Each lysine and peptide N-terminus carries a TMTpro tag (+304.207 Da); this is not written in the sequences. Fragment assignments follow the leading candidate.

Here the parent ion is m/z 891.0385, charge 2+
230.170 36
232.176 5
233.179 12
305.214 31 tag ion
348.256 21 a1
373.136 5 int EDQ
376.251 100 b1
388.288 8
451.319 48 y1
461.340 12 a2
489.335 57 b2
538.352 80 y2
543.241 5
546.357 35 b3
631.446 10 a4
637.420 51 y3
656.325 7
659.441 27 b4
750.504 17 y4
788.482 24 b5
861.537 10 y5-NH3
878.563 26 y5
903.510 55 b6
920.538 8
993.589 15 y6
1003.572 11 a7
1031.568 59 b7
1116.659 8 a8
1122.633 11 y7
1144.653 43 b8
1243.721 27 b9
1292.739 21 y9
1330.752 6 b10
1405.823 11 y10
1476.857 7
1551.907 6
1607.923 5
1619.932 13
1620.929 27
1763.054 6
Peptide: AIGLEDQIVSK, probability 0.99
Modifications: only the fixed ones
Share of listed intensity explained: 85%
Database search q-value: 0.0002
From protein: Kynurenine 3-monooxygenase (Kmo, Q91WN4)
Location: 68-78
Organism: Mus musculus
Measured neutral mass: 1780.062 Da
Order not shown by the fragments: none

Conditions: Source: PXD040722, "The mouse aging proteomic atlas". The sample material stems from Mus musculus. The sample: strain: C57BL/6J; genotype: wild type; mixed in run: ages 6, 15, 24 and 30 months. The peptides come from proteins digested with trypsin. Run on Orbitrap Fusion Lumos.